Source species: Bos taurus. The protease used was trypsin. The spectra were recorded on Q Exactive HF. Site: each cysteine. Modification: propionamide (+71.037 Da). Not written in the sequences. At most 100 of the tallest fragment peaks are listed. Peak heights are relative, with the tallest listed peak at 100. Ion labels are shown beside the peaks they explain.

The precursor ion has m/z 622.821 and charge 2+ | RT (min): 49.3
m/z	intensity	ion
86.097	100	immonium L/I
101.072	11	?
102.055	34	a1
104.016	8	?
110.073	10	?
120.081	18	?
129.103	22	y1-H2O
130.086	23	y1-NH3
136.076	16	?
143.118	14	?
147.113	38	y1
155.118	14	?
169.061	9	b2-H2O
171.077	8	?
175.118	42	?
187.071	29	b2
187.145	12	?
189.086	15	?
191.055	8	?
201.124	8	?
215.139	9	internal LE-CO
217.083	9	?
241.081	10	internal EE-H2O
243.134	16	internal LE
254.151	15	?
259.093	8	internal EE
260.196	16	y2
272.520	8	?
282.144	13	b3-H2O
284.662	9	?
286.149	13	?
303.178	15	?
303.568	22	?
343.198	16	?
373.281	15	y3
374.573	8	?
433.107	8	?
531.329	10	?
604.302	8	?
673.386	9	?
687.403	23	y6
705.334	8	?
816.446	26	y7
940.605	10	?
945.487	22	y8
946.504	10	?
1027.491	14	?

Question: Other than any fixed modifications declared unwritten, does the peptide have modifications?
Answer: No, none.

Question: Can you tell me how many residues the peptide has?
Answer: Its length is 11 residues.

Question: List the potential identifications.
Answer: EGLEENAEIIK [99%]